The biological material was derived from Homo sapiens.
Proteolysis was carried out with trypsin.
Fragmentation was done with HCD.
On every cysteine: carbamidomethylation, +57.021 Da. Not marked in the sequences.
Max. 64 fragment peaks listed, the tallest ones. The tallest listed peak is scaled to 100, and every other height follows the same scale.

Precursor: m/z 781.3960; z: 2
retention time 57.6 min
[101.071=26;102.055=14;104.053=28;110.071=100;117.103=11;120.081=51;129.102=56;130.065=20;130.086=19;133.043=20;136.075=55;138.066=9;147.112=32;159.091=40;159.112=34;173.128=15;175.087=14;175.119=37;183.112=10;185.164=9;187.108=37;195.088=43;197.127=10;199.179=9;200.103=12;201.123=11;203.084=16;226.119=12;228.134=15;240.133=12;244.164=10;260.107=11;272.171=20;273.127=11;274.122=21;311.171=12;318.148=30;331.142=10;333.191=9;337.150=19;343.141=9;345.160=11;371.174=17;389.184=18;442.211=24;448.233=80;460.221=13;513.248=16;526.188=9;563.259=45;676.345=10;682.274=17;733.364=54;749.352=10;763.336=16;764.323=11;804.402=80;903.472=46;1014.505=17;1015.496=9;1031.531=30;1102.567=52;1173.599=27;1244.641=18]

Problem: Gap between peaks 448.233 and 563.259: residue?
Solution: The gap equals 115.026 and corresponds to asparagine (N) with deamidation, which has a residue mass of 115.027.

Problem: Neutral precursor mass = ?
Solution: It comes to 1560.777 Da, via (m/z − 1.00728) × 2.

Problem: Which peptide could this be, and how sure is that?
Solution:
1. SVMAAAQVAGLN(deam)CLR | 99%

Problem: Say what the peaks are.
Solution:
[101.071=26 Q immonium;102.055=14 ?;104.053=28 M immonium;110.071=100 ?;117.103=11 ?;120.081=51 ?;129.102=56 ?;130.065=20 ?;130.086=19 ?;133.043=20 C(cam) immonium;136.075=55 ?;138.066=9 ?;147.112=32 ?;159.091=40 ?;159.112=34 a2+;173.128=15 ?;175.087=14 ?;175.119=37 y1+;183.112=10 ?;185.164=9 ?;187.108=37 b2+;195.088=43 ?;197.127=10 ?;199.179=9 ?;200.103=12 int(AQ);201.123=11 ?;203.084=16 int(MA);226.119=12 ?;228.134=15 int(QV);240.133=12 ?;244.164=10 ?;260.107=11 ?;272.171=20 ?;273.127=11 ?;274.122=21 int(CL);311.171=12 ?;318.148=30 b3+;331.142=10 ?;333.191=9 ?;337.150=19 ?;343.141=9 ?;345.160=11 int(MAAA);371.174=17 b4-H2O+;389.184=18 b4+;442.211=24 b5-H2O+;448.233=80 y3+;460.221=13 b5+;513.248=16 b6-H2O+;526.188=9 ?;563.259=45 y4+;676.345=10 y5+;682.274=17 ?;733.364=54 y6+;749.352=10 ?;763.336=16 ?;764.323=11 ?;804.402=80 y7+;903.472=46 y8+;1014.505=17 y9-NH3+;1015.496=9 ?;1031.531=30 y9+;1102.567=52 y10+;1173.599=27 y11+;1244.641=18 y12+]

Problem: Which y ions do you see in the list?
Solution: y1, y3, y4, y5, y6, y7, y8, y9, y10, y11 and y12.

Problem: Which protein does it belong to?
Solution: Heat shock 70 kDa protein 4L (HSPA4L, O95757), residues 155 to 169.

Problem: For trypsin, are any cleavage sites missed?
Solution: The peptide contains none.